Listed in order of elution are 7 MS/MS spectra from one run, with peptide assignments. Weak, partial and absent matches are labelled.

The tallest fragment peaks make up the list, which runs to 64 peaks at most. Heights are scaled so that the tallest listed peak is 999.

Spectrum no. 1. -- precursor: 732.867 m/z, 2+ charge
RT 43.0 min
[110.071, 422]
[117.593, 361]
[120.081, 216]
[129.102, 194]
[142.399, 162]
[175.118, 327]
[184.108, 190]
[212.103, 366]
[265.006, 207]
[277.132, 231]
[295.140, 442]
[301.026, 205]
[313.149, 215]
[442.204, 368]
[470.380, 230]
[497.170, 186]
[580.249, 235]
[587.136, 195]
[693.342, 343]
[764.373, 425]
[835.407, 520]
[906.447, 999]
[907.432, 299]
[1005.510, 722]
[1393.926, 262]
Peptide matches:
* NPTFVAAALNGN[Ammonia-loss]HR, long shot
* NPTFVAAALN[Ammonia-loss]GNHR, long shot
Localization is not certain.
Observed mass: 1463.719 Da
Peak assignments under the best match:
[110.071, 422] imm(H)
[117.593, 361] ?
[120.081, 216] imm(F)
[129.102, 194] ?
[142.399, 162] ?
[175.118, 327] y_1
[184.108, 190] a_2
[212.103, 366] b_2
[265.006, 207] ?
[277.132, 231] ?
[295.140, 442] b_3-H2O
[301.026, 205] ?
[313.149, 215] b_3
[442.204, 368] b_4-H2O
[470.380, 230] ?
[497.170, 186] ?
[580.249, 235] y_5
[587.136, 195] ?
[693.342, 343] y_6
[764.373, 425] y_7
[835.407, 520] y_8
[906.447, 999] y_9
[907.432, 299] ?
[1005.510, 722] y_10
[1393.926, 262] ?

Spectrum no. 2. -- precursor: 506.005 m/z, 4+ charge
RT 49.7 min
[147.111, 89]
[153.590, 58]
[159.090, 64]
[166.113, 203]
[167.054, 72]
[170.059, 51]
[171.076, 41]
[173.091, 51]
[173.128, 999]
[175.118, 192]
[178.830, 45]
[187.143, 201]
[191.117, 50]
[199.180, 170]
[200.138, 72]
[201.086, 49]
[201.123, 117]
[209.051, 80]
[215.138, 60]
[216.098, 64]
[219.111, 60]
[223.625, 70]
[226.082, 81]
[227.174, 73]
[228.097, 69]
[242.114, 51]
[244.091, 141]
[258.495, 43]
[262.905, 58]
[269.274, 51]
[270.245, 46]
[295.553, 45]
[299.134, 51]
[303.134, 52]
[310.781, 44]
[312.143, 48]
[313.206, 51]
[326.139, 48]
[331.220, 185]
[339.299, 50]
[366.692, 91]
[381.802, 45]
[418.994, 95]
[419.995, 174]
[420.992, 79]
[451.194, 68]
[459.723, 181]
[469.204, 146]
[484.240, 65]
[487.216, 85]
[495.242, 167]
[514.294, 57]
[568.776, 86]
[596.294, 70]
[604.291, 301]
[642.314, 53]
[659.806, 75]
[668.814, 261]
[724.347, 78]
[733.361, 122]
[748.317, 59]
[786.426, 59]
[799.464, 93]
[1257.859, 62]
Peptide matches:
* SLENLKEAFAGESQAN[Deamidated]RR, near certain
Cleavages seen: 10 of 17
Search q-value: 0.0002
Observed mass: 2019.991 Da
Residues whose order the peaks leave open: S1-L2, E3-K6, G11-E12, S13-A15
Peak assignments:
[147.111, 89] ?
[153.590, 58] ?
[159.090, 64] ?
[166.113, 203] y_2(2+)
[167.054, 72] ?
[170.059, 51] ?
[171.076, 41] ?
[173.091, 51] internal-EA-CO
[173.128, 999] a_2
[175.118, 192] y_1
[178.830, 45] ?
[187.143, 201] ?
[191.117, 50] internal-AF-CO
[199.180, 170] ?
[200.138, 72] ?
[201.086, 49] internal-EA
[201.123, 117] b_2
[209.051, 80] ?
[215.138, 60] ?
[216.098, 64] internal-SQ
[219.111, 60] internal-AF
[223.625, 70] y_3(2+)
[226.082, 81] internal-EN-H2O
[227.174, 73] ?
[228.097, 69] ?
[242.114, 51] ?
[244.091, 141] internal-EN
[258.495, 43] ?
[262.905, 58] ?
[269.274, 51] ?
[270.245, 46] ?
[295.553, 45] ?
[299.134, 51] ?
[303.134, 52] ?
[310.781, 44] ?
[312.143, 48] ?
[313.206, 51] y_2-H2O
[326.139, 48] ?
[331.220, 185] y_2
[339.299, 50] ?
[366.692, 91] y_6(2+)
[381.802, 45] ?
[418.994, 95] ?
[419.995, 174] ?
[420.992, 79] ?
[451.194, 68] ?
[459.723, 181] y_8(2+)
[469.204, 146] ?
[484.240, 65] ?
[487.216, 85] ?
[495.242, 167] y_9(2+)
[514.294, 57] ?
[568.776, 86] y_10(2+)
[596.294, 70] ?
[604.291, 301] y_11(2+)
[642.314, 53] ?
[659.806, 75] y_12-H2O(2+)
[668.814, 261] y_12(2+)
[724.347, 78] y_13-NH3(2+)
[733.361, 122] ?
[748.317, 59] ?
[786.426, 59] ?
[799.464, 93] ?
[1257.859, 62] ?

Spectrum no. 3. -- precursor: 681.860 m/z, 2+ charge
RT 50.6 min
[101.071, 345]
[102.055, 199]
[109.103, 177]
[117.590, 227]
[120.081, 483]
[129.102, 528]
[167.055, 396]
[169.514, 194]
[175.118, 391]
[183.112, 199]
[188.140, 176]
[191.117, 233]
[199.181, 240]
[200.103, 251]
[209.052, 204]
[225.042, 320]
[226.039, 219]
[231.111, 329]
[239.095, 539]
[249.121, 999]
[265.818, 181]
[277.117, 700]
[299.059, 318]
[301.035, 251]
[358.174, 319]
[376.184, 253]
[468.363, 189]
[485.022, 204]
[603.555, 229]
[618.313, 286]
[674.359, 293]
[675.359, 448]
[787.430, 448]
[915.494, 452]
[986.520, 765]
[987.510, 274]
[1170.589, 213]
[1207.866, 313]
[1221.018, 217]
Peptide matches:
* EFVAQLQQATAR at M+1, near certain
Cleavages seen: 6 of 11
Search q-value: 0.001
Observed mass: 1361.705 Da (M+1 peak)
Residues whose order the peaks leave open: E1-F2, Q7-A11
Peak assignments:
[101.071, 345] imm(Q)
[102.055, 199] a_1
[109.103, 177] ?
[117.590, 227] ?
[120.081, 483] imm(F)
[129.102, 528] ?
[167.055, 396] ?
[169.514, 194] ?
[175.118, 391] y_1
[183.112, 199] ?
[188.140, 176] ?
[191.117, 233] ?
[199.181, 240] ?
[200.103, 251] internal-AQ
[209.052, 204] ?
[225.042, 320] ?
[226.039, 219] ?
[231.111, 329] ?
[239.095, 539] ?
[249.121, 999] a_2
[265.818, 181] ?
[277.117, 700] b_2
[299.059, 318] ?
[301.035, 251] ?
[358.174, 319] b_3-H2O
[376.184, 253] b_3
[468.363, 189] ?
[485.022, 204] ?
[603.555, 229] ?
[618.313, 286] ?
[674.359, 293] y_6
[675.359, 448] y_6 M+1
[787.430, 448] y_7
[915.494, 452] y_8
[986.520, 765] y_9
[987.510, 274] ?
[1170.589, 213] b_11-NH3
[1207.866, 313] ?
[1221.018, 217] ?

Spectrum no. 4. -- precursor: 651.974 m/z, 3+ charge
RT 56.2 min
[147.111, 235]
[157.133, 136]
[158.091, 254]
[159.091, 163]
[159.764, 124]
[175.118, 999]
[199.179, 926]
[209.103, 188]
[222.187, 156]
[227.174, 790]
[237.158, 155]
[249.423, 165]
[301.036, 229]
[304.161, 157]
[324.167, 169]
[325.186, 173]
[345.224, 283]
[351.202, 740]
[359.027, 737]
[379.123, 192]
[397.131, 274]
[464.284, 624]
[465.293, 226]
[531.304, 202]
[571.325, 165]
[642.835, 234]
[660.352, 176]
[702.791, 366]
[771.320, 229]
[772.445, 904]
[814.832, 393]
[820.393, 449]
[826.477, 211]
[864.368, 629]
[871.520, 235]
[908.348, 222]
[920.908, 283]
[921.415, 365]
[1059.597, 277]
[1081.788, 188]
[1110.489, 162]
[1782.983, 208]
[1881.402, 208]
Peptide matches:
* ILVSHADNFDTQTWER, carrying a sodium ion in place of a proton (+21.982 Da) at an undetermined site, very likely
Observed mass: 1952.900 Da
Peak assignments:
[147.111, 235] ?
[157.133, 136] ?
[158.091, 254] y_1-NH3
[159.091, 163] imm(W)
[159.764, 124] ?
[175.118, 999] y_1
[199.179, 926] a_2
[209.103, 188] ?
[222.187, 156] ?
[227.174, 790] b_2
[237.158, 155] ?
[249.423, 165] ?
[301.036, 229] ?
[304.161, 157] y_2
[324.167, 169] internal-VSH
[325.186, 173] ?
[345.224, 283] ?
[351.202, 740] ?
[359.027, 737] ?
[379.123, 192] ?
[397.131, 274] ?
[464.284, 624] ?
[465.293, 226] ?
[531.304, 202] ?
[571.325, 165] ?
[642.835, 234] ?
[660.352, 176] ?
[702.791, 366] y_11(2+)
[771.320, 229] y_12(2+)
[772.445, 904] ?
[814.832, 393] y_13(2+)
[820.393, 449] y_6
[826.477, 211] ?
[864.368, 629] y_14(2+)
[871.520, 235] ?
[908.348, 222] ?
[920.908, 283] y_15(2+)
[921.415, 365] y_15(2+) M+1
[1059.597, 277] ?
[1081.788, 188] ?
[1110.489, 162] ?
[1782.983, 208] ?
[1881.402, 208] ?

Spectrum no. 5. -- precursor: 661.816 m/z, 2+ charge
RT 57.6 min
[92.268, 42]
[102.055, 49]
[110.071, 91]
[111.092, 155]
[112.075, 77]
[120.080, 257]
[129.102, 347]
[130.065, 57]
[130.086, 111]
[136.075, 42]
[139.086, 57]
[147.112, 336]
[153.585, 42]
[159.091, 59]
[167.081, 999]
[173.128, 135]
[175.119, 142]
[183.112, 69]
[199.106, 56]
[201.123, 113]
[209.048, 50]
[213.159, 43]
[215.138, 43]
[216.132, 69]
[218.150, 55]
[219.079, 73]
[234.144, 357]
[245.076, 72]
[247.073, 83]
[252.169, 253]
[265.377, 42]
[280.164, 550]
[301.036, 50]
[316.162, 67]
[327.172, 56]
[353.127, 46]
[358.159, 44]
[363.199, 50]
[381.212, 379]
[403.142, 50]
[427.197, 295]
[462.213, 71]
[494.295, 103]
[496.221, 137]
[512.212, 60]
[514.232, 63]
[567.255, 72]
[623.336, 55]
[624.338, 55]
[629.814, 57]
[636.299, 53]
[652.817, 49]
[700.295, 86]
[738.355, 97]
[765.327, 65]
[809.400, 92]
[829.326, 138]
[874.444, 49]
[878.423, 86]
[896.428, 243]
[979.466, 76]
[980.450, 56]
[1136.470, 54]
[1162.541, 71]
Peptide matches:
* [Formyl]-PGLMSADEIFSK, very likely
Cleavages seen: 8 of 11
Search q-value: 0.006
Observed mass: 1321.617 Da
Residues whose order the peaks leave open: P1-M4
Peak assignments:
[92.268, 42] ?
[102.055, 49] imm(E)
[110.071, 91] ?
[111.092, 155] ?
[112.075, 77] ?
[120.080, 257] imm(F)
[129.102, 347] y_1-H2O
[130.065, 57] ?
[130.086, 111] y_1-NH3
[136.075, 42] ?
[139.086, 57] ?
[147.112, 336] y_1
[153.585, 42] ?
[159.091, 59] ?
[167.081, 999] ?
[173.128, 135] ?
[175.119, 142] ?
[183.112, 69] ?
[199.106, 56] ?
[201.123, 113] ?
[209.048, 50] ?
[213.159, 43] ?
[215.138, 43] ?
[216.132, 69] y_2-H2O
[218.150, 55] ?
[219.079, 73] ?
[234.144, 357] y_2
[245.076, 72] ?
[247.073, 83] ?
[252.169, 253] ?
[265.377, 42] ?
[280.164, 550] ?
[301.036, 50] ?
[316.162, 67] ?
[327.172, 56] ?
[353.127, 46] ?
[358.159, 44] internal-DEI
[363.199, 50] y_3-H2O
[381.212, 379] y_3
[403.142, 50] internal-SADE
[427.197, 295] b_4
[462.213, 71] ?
[494.295, 103] y_4
[496.221, 137] b_5-H2O
[512.212, 60] ?
[514.232, 63] b_5
[567.255, 72] b_6-H2O
[623.336, 55] y_5
[624.338, 55] ?
[629.814, 57] ?
[636.299, 53] ?
[652.817, 49] precursor-H2O(2+)
[700.295, 86] b_7
[738.355, 97] y_6
[765.327, 65] ?
[809.400, 92] y_7
[829.326, 138] b_8
[874.444, 49] ?
[878.423, 86] y_8-H2O
[896.428, 243] y_8
[979.466, 76] ?
[980.450, 56] ?
[1136.470, 54] ?
[1162.541, 71] ?

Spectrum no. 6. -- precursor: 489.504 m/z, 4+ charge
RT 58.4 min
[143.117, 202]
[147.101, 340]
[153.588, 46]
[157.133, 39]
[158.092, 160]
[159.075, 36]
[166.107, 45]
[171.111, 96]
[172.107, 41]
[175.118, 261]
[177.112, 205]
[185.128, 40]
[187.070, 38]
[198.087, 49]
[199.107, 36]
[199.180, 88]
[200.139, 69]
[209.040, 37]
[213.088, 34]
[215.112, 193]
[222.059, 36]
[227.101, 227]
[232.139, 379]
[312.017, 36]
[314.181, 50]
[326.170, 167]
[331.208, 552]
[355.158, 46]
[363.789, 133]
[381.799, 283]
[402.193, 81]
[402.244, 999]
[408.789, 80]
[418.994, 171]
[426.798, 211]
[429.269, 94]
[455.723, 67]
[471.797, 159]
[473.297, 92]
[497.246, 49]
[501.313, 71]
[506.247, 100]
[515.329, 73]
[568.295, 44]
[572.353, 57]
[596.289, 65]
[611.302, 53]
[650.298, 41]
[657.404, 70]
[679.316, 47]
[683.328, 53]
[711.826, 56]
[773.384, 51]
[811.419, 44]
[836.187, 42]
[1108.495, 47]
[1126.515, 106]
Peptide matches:
* DAKPDFVHTLN[Deamidated]GSGLAVGR, very likely
Cleavages seen: 10 of 18
Observed mass: 1953.987 Da
Residues whose order the peaks leave open: D1-A2, K3-V7, L10-S13
Peak assignments:
[143.117, 202] internal-GL-CO
[147.101, 340] ?
[153.588, 46] ?
[157.133, 39] internal-LA-CO
[158.092, 160] y_1-NH3
[159.075, 36] a_2
[166.107, 45] y_3(2+)
[171.111, 96] internal-GL
[172.107, 41] ?
[175.118, 261] y_1
[177.112, 205] ?
[185.128, 40] internal-LA
[187.070, 38] b_2
[198.087, 49] ?
[199.107, 36] ?
[199.180, 88] ?
[200.139, 69] internal-AK
[209.040, 37] ?
[213.088, 34] internal-PD
[215.112, 193] y_2-NH3
[222.059, 36] ?
[227.101, 227] ?
[232.139, 379] y_2
[312.017, 36] ?
[314.181, 50] y_3-NH3
[326.170, 167] ?
[331.208, 552] y_3
[355.158, 46] ?
[363.789, 133] ?
[381.799, 283] ?
[402.193, 81] ?
[402.244, 999] y_4
[408.789, 80] ?
[418.994, 171] ?
[426.798, 211] ?
[429.269, 94] ?
[455.723, 67] b_8(2+)
[471.797, 159] ?
[473.297, 92] ?
[497.246, 49] b_9-H2O(2+)
[501.313, 71] ?
[506.247, 100] b_9(2+)
[515.329, 73] y_5
[568.295, 44] ?
[572.353, 57] y_6
[596.289, 65] ?
[611.302, 53] b_11-H2O(2+)
[650.298, 41] ?
[657.404, 70] ?
[679.316, 47] ?
[683.328, 53] b_13-H2O(2+)
[711.826, 56] b_14-H2O(2+)
[773.384, 51] b_7
[811.419, 44] ?
[836.187, 42] ?
[1108.495, 47] ?
[1126.515, 106] ?

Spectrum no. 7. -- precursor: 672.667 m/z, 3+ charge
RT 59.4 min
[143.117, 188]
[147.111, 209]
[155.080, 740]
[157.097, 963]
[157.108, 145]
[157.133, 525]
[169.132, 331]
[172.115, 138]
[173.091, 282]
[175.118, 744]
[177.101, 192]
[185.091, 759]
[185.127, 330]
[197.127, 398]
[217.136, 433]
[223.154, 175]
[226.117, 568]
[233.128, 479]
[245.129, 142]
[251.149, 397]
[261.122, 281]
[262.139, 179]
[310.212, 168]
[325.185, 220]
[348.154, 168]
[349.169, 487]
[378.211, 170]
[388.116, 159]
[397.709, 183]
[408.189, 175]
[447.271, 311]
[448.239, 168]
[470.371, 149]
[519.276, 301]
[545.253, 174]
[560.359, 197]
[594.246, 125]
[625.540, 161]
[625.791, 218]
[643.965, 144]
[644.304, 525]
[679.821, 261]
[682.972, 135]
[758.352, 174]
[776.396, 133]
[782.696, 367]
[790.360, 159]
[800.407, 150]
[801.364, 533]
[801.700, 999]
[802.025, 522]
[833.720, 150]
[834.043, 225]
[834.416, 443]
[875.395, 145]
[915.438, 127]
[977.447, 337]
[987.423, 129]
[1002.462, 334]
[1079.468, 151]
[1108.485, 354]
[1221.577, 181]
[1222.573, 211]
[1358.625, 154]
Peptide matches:
* SPYPVIHLMSDQQAVSDK at M+1, near certain
Cleavages seen: 11 of 17
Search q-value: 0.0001
Observed mass: 2014.979 Da (M+1 peak)
Residues whose order the peaks leave open: S1-P2, P4-I6, S10-Q13
Peak assignments:
[143.117, 188] ?
[147.111, 209] y_1
[155.080, 740] ?
[157.097, 963] a_2
[157.108, 145] ?
[157.133, 525] ?
[169.132, 331] ?
[172.115, 138] ?
[173.091, 282] ?
[175.118, 744] ?
[177.101, 192] ?
[185.091, 759] b_2
[185.127, 330] ?
[197.127, 398] ?
[217.136, 433] ?
[223.154, 175] ?
[226.117, 568] ?
[233.128, 479] ?
[245.129, 142] ?
[251.149, 397] ?
[261.122, 281] ?
[262.139, 179] y_2
[310.212, 168] internal-PVI
[325.185, 220] ?
[348.154, 168] b_3
[349.169, 487] y_3
[378.211, 170] ?
[388.116, 159] ?
[397.709, 183] b_7(2+)
[408.189, 175] ?
[447.271, 311] internal-PVIH
[448.239, 168] y_4
[470.371, 149] ?
[519.276, 301] y_5
[545.253, 174] ?
[560.359, 197] ?
[594.246, 125] ?
[625.540, 161] ?
[625.791, 218] ?
[643.965, 144] ?
[644.304, 525] ?
[679.821, 261] y_12(2+)
[682.972, 135] ?
[758.352, 174] y_7-NH3
[776.396, 133] b_7-H2O
[782.696, 367] ?
[790.360, 159] ?
[800.407, 150] ?
[801.364, 533] ?
[801.700, 999] ?
[802.025, 522] ?
[833.720, 150] ?
[834.043, 225] ?
[834.416, 443] y_15(2+)
[875.395, 145] ?
[915.438, 127] ?
[977.447, 337] y_9
[987.423, 129] ?
[1002.462, 334] ?
[1079.468, 151] ?
[1108.485, 354] y_10
[1221.577, 181] y_11
[1222.573, 211] b_11-H2O
[1358.625, 154] y_12

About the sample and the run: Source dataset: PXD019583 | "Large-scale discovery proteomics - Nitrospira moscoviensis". In terms of species, the sample is from Nitrospira moscoviensis. Conditions of this sample: run type: fraction series; strain: M-1; genome: NZ_CP011801.1; material: cells; medium: NOB mineral salts medium with nitrite; setting: membrane bioreactor, steady state; extract: soluble protein fraction, high pH reversed-phase fractionated; fraction: high pH fraction 5. The protease used was trypsin. Spectrometer: Q Exactive.